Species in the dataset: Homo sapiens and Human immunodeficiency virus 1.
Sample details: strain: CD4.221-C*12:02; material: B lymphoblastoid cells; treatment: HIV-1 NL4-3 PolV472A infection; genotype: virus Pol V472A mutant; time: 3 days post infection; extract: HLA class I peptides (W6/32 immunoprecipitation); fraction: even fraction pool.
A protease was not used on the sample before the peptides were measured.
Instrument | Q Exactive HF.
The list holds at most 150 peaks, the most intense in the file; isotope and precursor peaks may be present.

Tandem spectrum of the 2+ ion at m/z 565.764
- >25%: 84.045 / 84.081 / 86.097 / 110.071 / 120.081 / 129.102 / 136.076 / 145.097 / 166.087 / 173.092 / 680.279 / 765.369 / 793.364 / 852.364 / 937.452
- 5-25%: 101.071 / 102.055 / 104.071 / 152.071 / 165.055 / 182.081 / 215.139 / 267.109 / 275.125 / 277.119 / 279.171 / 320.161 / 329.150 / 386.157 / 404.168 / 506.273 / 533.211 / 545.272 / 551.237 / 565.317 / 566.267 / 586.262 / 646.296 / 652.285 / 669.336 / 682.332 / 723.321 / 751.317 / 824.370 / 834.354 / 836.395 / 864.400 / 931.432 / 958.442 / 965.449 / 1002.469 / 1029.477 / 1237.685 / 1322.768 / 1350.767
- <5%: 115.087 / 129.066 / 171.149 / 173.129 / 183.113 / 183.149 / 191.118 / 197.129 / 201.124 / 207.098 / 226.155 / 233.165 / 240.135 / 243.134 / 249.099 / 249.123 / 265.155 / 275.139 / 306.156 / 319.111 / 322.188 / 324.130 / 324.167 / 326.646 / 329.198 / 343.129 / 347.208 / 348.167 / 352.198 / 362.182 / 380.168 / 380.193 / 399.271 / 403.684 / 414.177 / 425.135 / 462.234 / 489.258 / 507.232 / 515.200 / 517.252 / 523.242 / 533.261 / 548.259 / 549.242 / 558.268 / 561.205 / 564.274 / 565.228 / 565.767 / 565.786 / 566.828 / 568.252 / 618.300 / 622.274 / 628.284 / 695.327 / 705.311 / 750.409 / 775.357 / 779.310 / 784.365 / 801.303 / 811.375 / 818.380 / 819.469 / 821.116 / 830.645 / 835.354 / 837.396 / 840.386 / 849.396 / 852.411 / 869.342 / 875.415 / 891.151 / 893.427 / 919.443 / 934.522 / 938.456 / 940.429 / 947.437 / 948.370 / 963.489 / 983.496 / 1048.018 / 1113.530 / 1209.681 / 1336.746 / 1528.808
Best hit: TAFEHHEIF - secure
Formula: C53H71N13O15
Calculated monoisotopic mass: 1129.5193 Da
Intensity explained: 59%
Backbone bonds with an ion: 8 of 8
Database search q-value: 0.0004
From protein: Dual specificity tyrosine-phosphorylation-regulated kinase 2 (DYRK2, Q92630)
Annotated peaks: 166.087 y1, 279.171 y2, 545.272 y4, 682.332 y5, 811.375 y6, 958.442 y7, 1029.477 y8, 173.092 b2, 320.161 b3, 586.262 b5, 723.321 b6, 852.364 b7, 965.449 b8, 793.364 y6-H2O, 940.429 y7-H2O, 568.252 b5-H2O, 705.311 b6-H2O, 834.354 b7-H2O, 947.437 b8-H2O, 145.097 a2, 558.268 a5, 695.327 a6, 824.370 a7, 937.452 a8, 565.767 precursor(2+), 215.139 int EI-CO, 243.134 int EI, 249.099 int EH-H2O, 249.123 int FE-CO, 267.109 int EH, 275.125 int HH, 277.119 int FE, 362.182 int HEI-H2O, 380.193 int HEI, 386.157 int EHH-H2O, 404.168 int EHH, 414.177 int FEH, 517.252 int HHEI, 533.211 int EHHE, 551.237 int FEHH, 84.045 E-H2O immonium, 86.097 L/I immonium, 102.055 E immonium, 110.071 H immonium, 120.081 F immonium, 835.354 b7-H2O 13C, 938.456 a8 13C
Probably co-isolated: KAFDYPSRF [z=2] - 322.188 y2, 347.208 b3, 462.234 b4, 506.273 y4, 669.336 y5, 784.365 y6, 931.432 y7, 1002.469 y8